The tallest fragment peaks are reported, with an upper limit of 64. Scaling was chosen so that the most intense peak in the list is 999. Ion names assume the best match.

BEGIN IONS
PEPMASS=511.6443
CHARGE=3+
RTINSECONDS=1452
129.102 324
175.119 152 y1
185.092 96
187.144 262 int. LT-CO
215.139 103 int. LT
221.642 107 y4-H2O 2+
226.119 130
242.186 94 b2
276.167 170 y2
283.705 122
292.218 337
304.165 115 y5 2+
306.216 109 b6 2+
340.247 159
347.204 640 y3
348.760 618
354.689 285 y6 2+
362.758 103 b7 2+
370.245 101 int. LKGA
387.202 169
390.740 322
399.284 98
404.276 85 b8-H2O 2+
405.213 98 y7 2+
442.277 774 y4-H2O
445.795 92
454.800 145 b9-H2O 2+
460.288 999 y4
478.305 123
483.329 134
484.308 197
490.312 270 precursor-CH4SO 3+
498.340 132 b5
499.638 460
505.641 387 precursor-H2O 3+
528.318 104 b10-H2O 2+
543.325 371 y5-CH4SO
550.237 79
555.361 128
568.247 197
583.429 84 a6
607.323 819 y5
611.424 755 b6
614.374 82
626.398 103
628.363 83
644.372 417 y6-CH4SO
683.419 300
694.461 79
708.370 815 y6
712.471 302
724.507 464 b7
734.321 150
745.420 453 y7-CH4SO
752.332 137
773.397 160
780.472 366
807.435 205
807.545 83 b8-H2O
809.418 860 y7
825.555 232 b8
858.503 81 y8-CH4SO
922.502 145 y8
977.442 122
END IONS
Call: KLKGAILTTM(ox)LATR (near certain)
Calculated monoisotopic mass: 1531.9120 Da
Precursor mass error: -0.6 ppm
Share of listed intensity explained: 65%
Measured neutral mass: 1531.911 Da
Order not fixed by the main ion series: K1-L2, K3-A5
Another precursor seems to contribute: GSHGQTPSPGALPLGR (3+), giving y5 555.361, b6 568.247, y6 626.398, y7 683.419, b8 752.332, y8 780.472, b11 977.442

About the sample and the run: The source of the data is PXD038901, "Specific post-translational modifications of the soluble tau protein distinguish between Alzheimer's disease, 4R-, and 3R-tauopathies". Biological source: Homo sapiens. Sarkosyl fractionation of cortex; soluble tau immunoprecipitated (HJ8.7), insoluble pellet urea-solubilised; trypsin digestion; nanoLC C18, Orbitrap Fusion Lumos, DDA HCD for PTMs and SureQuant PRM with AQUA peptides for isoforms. The sample: material: post mortem brain cortex. The protease used was trypsin. The mass spectrometer used was Orbitrap Fusion Lumos, with HCD as the fragmentation method.